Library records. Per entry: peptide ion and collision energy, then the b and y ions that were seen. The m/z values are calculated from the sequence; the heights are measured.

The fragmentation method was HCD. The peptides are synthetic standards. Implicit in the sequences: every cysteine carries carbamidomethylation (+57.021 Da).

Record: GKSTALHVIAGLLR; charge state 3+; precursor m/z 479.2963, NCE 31
175.119	290	y1+
186.124	460	b2+
273.156	50	b3+
288.203	140	y2+
321.719	10	y6++
348.195	659	b7++
374.203	20	b4+
397.730	220	b8++
401.287	140	y3+
439.782	440	y8++
445.241	30	b5+
454.272	50	b9++
458.309	330	y4+
489.790	20	b10++
496.324	100	y9++
518.301	10	b11++
529.346	759	y5+
531.843	110	y10++
558.325	170	b6+
574.843	10	b12++
582.367	160	y11++
625.883	969	y12++
631.385	10	b13++
642.430	999	y6+
695.383	190	b7+
741.498	500	y7+
794.452	50	b8+
878.557	200	y8+
991.641	20	y9+
1062.678	10	y10+

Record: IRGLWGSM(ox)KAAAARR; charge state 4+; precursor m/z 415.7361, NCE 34
175.119	599	y1+
201.632	10	y3++
237.151	40	y4++
248.493	40	y7+++
270.192	100	b2+
272.669	200	y5++
297.504	70	y8+++
308.188	999	y6++
313.692	120	b5++
326.515	80	y9+++
327.214	240	b3+
331.220	20	y2+
342.203	120	b6++
345.522	40	y10+++
372.235	909	y7++
385.719	30	b7++
402.257	40	y3+
407.549	10	y11+++
440.298	799	b4+
445.753	120	y8++
473.294	60	y4+
489.269	130	y9++
517.780	150	y10++
544.331	80	y5+
610.819	20	y11++
615.369	80	y6+
626.377	90	b5+
683.399	170	b6+
770.431	60	b7+

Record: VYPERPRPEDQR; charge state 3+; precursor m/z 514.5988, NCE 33
175.119	40	y1+
263.139	50	b2+
303.178	719	y2+
418.204	10	y3+
449.230	40	y7++
449.748	40	b7++
489.234	80	b4+
527.281	30	y8++
562.796	40	b9++
620.309	999	b10++
640.329	280	y10++
644.300	50	y5+
684.339	20	b11++
721.860	40	y11++